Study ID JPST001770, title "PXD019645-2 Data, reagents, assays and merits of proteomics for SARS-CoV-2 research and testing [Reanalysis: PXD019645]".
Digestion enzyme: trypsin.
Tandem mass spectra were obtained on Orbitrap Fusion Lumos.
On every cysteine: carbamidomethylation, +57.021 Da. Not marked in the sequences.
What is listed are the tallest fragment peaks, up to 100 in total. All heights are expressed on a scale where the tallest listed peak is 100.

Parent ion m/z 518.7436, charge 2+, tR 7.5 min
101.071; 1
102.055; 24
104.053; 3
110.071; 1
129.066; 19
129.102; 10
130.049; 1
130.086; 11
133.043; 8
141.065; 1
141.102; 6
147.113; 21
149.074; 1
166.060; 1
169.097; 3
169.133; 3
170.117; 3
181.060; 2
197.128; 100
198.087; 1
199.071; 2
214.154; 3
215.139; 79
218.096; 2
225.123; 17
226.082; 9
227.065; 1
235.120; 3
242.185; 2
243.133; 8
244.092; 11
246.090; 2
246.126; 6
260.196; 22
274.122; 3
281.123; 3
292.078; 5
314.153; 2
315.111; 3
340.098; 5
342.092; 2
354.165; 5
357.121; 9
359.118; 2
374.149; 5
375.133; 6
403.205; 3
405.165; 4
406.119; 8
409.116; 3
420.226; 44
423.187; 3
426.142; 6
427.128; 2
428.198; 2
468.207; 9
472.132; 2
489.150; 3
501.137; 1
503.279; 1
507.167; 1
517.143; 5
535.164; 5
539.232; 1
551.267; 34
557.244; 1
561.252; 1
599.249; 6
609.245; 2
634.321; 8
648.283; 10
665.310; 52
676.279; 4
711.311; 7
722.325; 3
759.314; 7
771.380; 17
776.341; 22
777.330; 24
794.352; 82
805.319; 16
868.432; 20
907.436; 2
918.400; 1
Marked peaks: 147.113 [y1 +K] | 260.196 [y2 +L] | 420.226 [y3 +C] | 551.267 [y4 +M] | 665.310 [y5 +N] | 794.352 [y6 +E] | 907.436 [y7 +I] | 243.133 [b2 +EI] | 129.102 [y1-H2O] | 130.086 [y1-NH3] | 242.185 [y2-H2O] | 403.205 [y3-NH3] | 648.283 [y5-NH3] | 776.341 [y6-H2O] | 777.330 [y6-NH3] | 225.123 [b2-H2O] | 354.165 [b3-H2O] | 468.207 [b4-H2O] | 599.249 [b5-H2O] | 102.055 [a1] | 215.139 [a2] | 218.096 [int NM-CO] | 226.082 [int EN-H2O] | 244.092 [int EN] | 246.090 [int NM] | 246.126 [int CL-CO] | 274.122 [int CL] | 292.078 [int MC] | 357.121 [int ENM-H2O] | 375.133 [int ENM] | 406.119 [int NMC] | 535.164 [int ENMC] | 104.053 [Imm-M] | 133.043 [Imm-C(cam)]
Possible sequences: {"EIENMCLK": "99%"}
PTMs: only the fixed ones | Chemical formula: C42H73N11O15S2 | Explained intensity: 65% | Bond coverage: 7 of 7 | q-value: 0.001 | Measured neutral mass: 1035.473 Da | Order taken from the database: none